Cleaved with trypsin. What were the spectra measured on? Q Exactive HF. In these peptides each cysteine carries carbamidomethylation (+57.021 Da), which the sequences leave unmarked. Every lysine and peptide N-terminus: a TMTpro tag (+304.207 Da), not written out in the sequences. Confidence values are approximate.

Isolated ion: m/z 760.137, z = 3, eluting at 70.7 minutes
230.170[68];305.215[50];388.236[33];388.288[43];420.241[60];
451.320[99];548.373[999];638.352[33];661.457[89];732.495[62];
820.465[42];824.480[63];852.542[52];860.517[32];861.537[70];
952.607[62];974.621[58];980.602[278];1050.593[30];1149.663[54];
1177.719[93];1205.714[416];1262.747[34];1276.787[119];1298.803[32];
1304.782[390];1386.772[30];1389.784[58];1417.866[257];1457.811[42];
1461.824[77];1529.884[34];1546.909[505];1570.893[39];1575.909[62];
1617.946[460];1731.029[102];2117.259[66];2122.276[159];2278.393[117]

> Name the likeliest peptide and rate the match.
DKQPQVLEAIPK (confident)

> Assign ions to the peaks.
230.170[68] [unknown];305.215[50] [tag ion];388.236[33] [unknown];388.288[43] [unknown];420.241[60] [b1];
451.320[99] [y1];548.373[999] [y2];638.352[33] [internal PQVLEA];661.457[89] [y3];732.495[62] [y4];
820.465[42] [unknown];824.480[63] [unknown];852.542[52] [b2];860.517[32] [unknown];861.537[70] [y5];
952.607[62] [a3];974.621[58] [y6];980.602[278] [b3];1050.593[30] [unknown];1149.663[54] [unknown];
1177.719[93] [a5];1205.714[416] [b5];1262.747[34] [unknown];1276.787[119] [a6];1298.803[32] [y9];
1304.782[390] [b6];1386.772[30] [unknown];1389.784[58] [unknown];1417.866[257] [b7];1457.811[42] [unknown];
1461.824[77] [unknown];1529.884[34] [b8-NH3];1546.909[505] [b8];1570.893[39] [unknown];1575.909[62] [unknown];
1617.946[460] [b9];1731.029[102] [b10];2117.259[66] [unknown];2122.276[159] [unknown];2278.393[117] [prec]

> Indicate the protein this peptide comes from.
Glutamate-rich 5 (Erich5, F1M6T7), residues 216 to 227.

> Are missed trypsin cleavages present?
The sequence shows 1: after K2.